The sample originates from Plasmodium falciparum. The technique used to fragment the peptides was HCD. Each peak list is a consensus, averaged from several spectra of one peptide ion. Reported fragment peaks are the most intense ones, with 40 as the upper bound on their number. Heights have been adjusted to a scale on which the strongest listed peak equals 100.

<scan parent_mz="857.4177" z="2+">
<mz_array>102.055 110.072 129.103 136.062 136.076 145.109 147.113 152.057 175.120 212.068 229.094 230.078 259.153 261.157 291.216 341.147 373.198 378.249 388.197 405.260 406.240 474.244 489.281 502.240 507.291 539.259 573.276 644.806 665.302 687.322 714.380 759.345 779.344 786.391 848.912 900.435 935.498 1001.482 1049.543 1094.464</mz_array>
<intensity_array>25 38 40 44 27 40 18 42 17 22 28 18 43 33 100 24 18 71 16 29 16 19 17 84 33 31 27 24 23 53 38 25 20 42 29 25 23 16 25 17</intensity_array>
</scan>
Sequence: [iTRAQ4plex]-NNEYNSNNIESK[iTRAQ4plex] (confidence 99%)
PTMs: an iTRAQ 4-plex tag on the N-terminus and an iTRAQ 4-plex tag on K12
Theoretical neutral mass: 1712.8209 Da
Share of listed intensity explained: 50%
Backbone bonds with an ion: 9 of 11
Stretches of unproven order: S6-N8
Fragment ions: 291.216 [y1+], 502.240 [b3+], 378.249 [y2+], 259.153 [b1+], 145.109 [whole tag], 507.291 [y3+], 848.912 [parent-NH3++], 229.094 [internal-NN], 136.076 [immonium Y], 102.055 [immonium E], 1049.543 [y8+], 935.498 [y7+], 665.302 [b4+], 779.344 [b5+], 474.244 [a3+], 373.198 [b2+], 1094.464 [b8+], 489.281 [y3-H2O+]